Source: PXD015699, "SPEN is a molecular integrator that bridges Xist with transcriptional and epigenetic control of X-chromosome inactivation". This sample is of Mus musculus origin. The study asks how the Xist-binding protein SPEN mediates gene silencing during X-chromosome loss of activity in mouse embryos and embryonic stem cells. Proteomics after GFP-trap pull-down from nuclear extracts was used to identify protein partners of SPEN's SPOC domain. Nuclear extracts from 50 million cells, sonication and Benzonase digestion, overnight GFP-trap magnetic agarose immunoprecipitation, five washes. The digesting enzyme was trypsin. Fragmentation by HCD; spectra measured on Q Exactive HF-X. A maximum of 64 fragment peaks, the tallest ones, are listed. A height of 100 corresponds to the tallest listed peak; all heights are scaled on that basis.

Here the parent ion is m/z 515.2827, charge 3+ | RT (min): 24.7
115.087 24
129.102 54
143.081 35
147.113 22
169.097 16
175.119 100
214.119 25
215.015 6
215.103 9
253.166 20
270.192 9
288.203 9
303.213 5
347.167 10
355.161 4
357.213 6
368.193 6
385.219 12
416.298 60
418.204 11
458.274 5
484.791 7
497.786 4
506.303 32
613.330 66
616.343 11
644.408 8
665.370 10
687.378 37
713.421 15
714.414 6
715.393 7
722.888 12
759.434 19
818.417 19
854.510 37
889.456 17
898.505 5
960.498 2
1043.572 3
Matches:
1. VDSAKSKDPEQLVK (prob. 0.90)
Modified residues: none
Formula: C66H114N18O24
Monoisotopic mass: 1542.8253 Da
Precursor mass error: +0.6 ppm
Intensity explained: 18%
Cleavages seen: 5 of 13
Measured neutral mass: 1542.826 Da
Order taken from the database: S3-K5, S6-D8, P9-V13
Assignments: 147.113 y1; 713.421 y6; 357.213 y6(2+); 1043.572 y9; 665.370 y12(2+); 722.888 y13(2+); 215.103 b2; 129.102 y1-18; 355.161 b4-18
Probable co-eluting peptide: IRDIDLKR, 2+, precursor 514.81. Ions: 175.119 y1; 270.192 b2; 303.213 y2; 385.219 b3; 416.298 y3; 613.330 b5; 644.408 y5; 759.434 y6; 854.510 b7